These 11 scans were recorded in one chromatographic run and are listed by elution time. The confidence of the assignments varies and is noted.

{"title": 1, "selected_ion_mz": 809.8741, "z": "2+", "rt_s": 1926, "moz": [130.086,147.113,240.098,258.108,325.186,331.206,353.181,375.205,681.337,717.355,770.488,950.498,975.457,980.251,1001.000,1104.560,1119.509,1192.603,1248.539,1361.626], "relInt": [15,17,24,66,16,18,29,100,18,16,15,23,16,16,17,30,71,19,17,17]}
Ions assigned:
ion	m/z
y_1	147.113
y_3	375.205
y_6	717.355
y_9	975.457
y_11	1119.509
y_12	1248.539
y_13	1361.626
b_2	258.108
y_1-NH3	130.086
b_2-H2O	240.098
b_3-H2O	353.181
int. NIP	325.186
Best hit: EQLEGSSGNN[Deamidated]NIPMK (possible); else EQLEGSSGNNN[Deamidated]IPMK (possible); else EQLEGSSGN[Deamidated]NNIPMK (unlikely)
Localization is not certain.

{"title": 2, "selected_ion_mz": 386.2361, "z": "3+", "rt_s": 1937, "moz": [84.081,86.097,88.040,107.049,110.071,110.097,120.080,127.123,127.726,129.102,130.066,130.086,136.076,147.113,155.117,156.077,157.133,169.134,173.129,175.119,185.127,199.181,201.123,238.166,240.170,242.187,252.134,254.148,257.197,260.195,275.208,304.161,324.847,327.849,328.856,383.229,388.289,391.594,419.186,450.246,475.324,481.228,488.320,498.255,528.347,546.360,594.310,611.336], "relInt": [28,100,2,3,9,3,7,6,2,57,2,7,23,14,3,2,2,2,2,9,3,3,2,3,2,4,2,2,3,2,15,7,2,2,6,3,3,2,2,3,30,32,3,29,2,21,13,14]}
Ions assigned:
ion	m/z
y_1	147.113
y_2	275.208
y_3	388.289
y_4	475.324
y_4 2+	238.166
y_5	546.360
b_1	155.117
b_3	383.229
b_4	498.255
b_5	611.336
y_1-H2O	129.102
y_1-NH3	130.086
y_2-H2O	257.197
y_5-H2O	528.347
b_4-NH3	481.228
b_5-NH3	594.310
a_1	127.123
int. LA-CO	157.133
int. SL-CO	173.129
int. LA	185.127
int. SL	201.123
int. LK	242.187
imm(K-NH3)	84.081
imm(L/I)	86.097
imm(D)	88.040
Best hit: [Delta:H(2)C(2)]-KLDDLASLKK (probable)
Modifications: an acetaldehyde adduct on the N-terminus | Share of listed intensity explained: 79%

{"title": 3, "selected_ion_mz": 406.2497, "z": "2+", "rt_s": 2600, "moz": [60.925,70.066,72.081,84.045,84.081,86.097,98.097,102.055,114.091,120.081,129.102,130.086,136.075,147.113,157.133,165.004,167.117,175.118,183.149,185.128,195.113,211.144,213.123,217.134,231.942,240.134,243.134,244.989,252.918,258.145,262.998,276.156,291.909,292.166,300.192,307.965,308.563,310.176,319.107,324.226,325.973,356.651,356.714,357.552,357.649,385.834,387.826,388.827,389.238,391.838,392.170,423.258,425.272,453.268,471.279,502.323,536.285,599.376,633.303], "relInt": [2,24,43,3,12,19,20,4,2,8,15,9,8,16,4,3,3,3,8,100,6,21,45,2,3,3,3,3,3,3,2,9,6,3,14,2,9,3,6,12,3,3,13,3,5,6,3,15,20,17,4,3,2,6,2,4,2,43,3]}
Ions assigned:
ion	m/z
y_1	147.113
y_2	276.156
y_3	389.238
y_4	502.323
y_5	599.376
y_5 2+	300.192
b_2	213.123
b_3	310.176
b_4	423.258
y_1-H2O	129.102
y_1-NH3	130.086
y_2-H2O	258.145
b_2-H2O	195.113
b_3-H2O	292.166
a_1	98.097
a_2	185.128
int. PL-CO	183.149
int. PL	211.144
int. LE	243.134
int. PLL	324.226
int. PLLE	453.268
imm(P)	70.066
imm(V)	72.081
imm(E-H2O)	84.045
imm(K-NH3)	84.081
imm(L/I)	86.097
imm(E)	102.055
Best hit: [Delta:H(2)C(2)]-VSPLLEK (likely)

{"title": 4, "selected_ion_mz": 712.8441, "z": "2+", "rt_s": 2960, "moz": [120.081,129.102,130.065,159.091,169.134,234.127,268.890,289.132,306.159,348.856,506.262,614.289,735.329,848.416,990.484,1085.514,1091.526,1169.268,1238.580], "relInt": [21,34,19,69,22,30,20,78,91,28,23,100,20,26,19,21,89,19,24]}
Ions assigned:
ion	m/z
y_5	506.262
y_7	735.329
y_8	848.416
y_10	990.484
y_11	1091.526
y_12	1238.580
y_1-H2O	129.102
a_2	306.159
imm(F)	120.081
imm(W)	159.091
Best hit: WFTAALNN[Deamidated]GSTNK (probable); else WFTAALN[Deamidated]NGSTNK (unlikely)
Localization is not certain.
Modifications: deamidation on N8 | Share of listed intensity explained: 55%

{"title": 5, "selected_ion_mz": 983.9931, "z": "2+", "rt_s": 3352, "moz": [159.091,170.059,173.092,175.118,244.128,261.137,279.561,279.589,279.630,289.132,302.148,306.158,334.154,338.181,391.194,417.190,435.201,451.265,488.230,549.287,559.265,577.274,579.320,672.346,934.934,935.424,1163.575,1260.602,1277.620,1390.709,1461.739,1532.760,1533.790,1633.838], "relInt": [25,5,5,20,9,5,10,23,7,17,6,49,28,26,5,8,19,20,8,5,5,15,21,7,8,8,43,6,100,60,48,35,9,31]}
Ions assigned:
ion	m/z
y_1	175.118
y_2	338.181
y_3	451.265
y_4	579.320
y_10	1163.575
y_11	1277.620
y_12	1390.709
y_13	1461.739
b_2	334.154
b_3	435.201
b_5	577.274
y_11-NH3	1260.602
b_3-H2O	417.190
b_4-H2O	488.230
b_5-H2O	559.265
b_6-H2O	672.346
a_2	306.158
int. TA	173.092
int. TAA	244.128
int. FTAA	391.194
imm(W)	159.091
Best hit: WFTAALNN[Ammonia-loss]GSTNKQIYR (possible); else WFTAALNNGSTN[Ammonia-loss]KQIYR (unlikely)
Localization is not certain.

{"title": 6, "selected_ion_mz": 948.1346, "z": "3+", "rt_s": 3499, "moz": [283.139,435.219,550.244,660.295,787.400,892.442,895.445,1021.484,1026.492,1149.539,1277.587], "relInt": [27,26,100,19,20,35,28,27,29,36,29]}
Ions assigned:
ion	m/z
y_5	435.219
y_6	550.244
y_9	892.442
y_10	1021.484
y_11	1149.539
y_12	1277.587
b_3	283.139
y_7-H2O	660.295
Best hit: NAPPATALESQMILQQQETLQN[Deamidated]GGSSK (probable)
Modifications: deamidation on N22 | Share of listed intensity explained: 80%

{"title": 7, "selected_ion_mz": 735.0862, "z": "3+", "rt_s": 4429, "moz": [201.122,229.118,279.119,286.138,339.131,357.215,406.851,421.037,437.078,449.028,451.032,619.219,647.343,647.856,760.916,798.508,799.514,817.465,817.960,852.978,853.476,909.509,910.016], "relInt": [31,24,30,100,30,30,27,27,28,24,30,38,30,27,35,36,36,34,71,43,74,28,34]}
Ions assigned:
ion	m/z
y_13 2+	760.916
y_14 2+	817.465
y_15 2+	852.978
b_3	286.138
y_14 2+ isotope	817.960
y_15 2+ isotope	853.476
Best hit: LGDVIAILNPEVLPWRPSGR isolated at M+1 (probable)
Modifications: none | Share of listed intensity explained: 41%

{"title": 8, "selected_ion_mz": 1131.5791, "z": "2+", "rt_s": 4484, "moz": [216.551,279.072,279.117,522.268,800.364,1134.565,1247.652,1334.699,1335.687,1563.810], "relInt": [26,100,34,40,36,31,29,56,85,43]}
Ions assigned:
ion	m/z
y_5	522.268
y_10	1134.565
y_11	1247.652
y_12	1334.699
Best hit: INDQDIDLSIQEEILGGNFK isolated at M+1 (possible)

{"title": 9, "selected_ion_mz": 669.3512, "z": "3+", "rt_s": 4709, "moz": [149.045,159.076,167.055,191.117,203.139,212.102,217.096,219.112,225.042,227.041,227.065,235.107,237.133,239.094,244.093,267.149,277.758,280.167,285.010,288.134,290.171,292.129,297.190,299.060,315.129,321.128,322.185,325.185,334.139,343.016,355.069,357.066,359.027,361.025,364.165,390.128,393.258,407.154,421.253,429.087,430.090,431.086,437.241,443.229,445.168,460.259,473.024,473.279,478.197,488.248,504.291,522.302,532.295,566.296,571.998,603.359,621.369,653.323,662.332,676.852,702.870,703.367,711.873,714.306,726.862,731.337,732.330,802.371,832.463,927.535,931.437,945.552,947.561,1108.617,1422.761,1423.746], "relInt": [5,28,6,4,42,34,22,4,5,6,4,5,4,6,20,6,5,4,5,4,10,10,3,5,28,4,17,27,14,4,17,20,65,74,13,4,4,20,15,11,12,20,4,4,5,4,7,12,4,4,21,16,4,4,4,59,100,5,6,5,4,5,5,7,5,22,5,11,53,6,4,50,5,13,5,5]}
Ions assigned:
ion	m/z
y_2	203.139
y_3	290.171
y_4	437.241
b_3	322.185
b_4	421.253
b_5	522.302
b_6	621.369
b_8	832.463
b_9	945.552
b_9 2+	473.279
b_10	1108.617
b_13	1422.761
b_13 2+	711.873
y_5-H2O	566.296
b_5-H2O	504.291
b_6-H2O	603.359
b_9-H2O	927.535
b_13-H2O 2+	702.870
b_13-NH3 2+	703.367
a_4	393.258
int. SA	159.076
int. AF-CO	191.117
int. PN	212.102
int. FS-H2O	217.096
int. AF	219.112
int. FS	235.107
int. HV	237.133
int. QD	244.093
int. YQ	292.129
int. QDA	315.129
int. PNL	325.185
int. DAF	334.139
int. YQD	407.154
int. PNLY	488.248
int. PNLYQD	731.337
Best hit: LAHVTVPNLYQDAFFSAL (confident)
Modifications: none | Share of listed intensity explained: 63%

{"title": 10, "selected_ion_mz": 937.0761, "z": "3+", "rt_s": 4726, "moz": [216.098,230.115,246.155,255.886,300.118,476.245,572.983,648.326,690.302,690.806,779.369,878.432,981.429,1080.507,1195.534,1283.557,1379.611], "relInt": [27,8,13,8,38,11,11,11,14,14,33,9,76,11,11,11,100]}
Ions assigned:
ion	m/z
y_2	246.155
y_4	476.245
y_6	648.326
y_7	779.369
y_9	981.429
y_10	1080.507
y_11	1195.534
y_13	1379.611
y_13 2+	690.302
b_2	216.098
y_4-NH3 2+	230.115
int. PSD	300.118
y_13 2+ isotope	690.806
Best hit: NTVEMDWSFAFTPSDVSDMTATEAR isolated at M+1 (probable)
Modifications: none | Share of listed intensity explained: 91%

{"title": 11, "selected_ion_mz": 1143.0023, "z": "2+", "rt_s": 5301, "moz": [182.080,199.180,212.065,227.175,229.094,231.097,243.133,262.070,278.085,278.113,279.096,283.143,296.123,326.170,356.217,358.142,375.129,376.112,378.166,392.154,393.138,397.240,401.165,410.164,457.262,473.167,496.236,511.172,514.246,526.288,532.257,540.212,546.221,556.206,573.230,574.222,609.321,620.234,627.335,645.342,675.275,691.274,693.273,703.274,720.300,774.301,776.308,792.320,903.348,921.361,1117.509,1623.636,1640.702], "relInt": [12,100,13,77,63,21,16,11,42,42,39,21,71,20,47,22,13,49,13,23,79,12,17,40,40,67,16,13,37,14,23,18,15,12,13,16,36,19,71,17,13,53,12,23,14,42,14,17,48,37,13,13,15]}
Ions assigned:
ion	m/z
y_1	182.080
y_2	296.123
y_3	410.164
y_4	573.230
y_5	720.300
b_2	227.175
b_3	356.217
b_4	457.262
b_6	645.342
b_10	1117.509
y_2-H2O	278.113
y_2-NH3	279.096
y_3-H2O	392.154
y_3-NH3	393.138
y_4-NH3	556.206
y_5-NH3	703.274
y_13-NH3	1623.636
b_5-H2O	526.288
b_6-H2O	627.335
a_2	199.180
int. NN	229.094
int. ET	231.097
int. IE	243.133
int. PME	358.142
int. TEF	378.166
int. PMED	473.167
int. PMEDF	620.234
int. PMEDFA	691.274
Best hit: LIETSTPMEDFATEFYNNY (confident)
Modifications: none | Share of listed intensity explained: 64%

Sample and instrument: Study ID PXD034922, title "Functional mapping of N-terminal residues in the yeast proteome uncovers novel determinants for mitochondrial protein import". Species: Saccharomyces cerevisiae. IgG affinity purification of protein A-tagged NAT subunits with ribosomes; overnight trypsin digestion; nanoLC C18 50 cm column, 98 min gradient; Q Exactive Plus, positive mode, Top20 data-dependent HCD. Experimental condition: strain: BY4741; material: cells; genotype: ARD1-protein A tagged; treatment: bait Ard1p (NatA); extract: IgG affinity purification of translating ribosomes (sel-TRAP). Digestion enzyme: trypsin. Peptides were fragmented with HCD.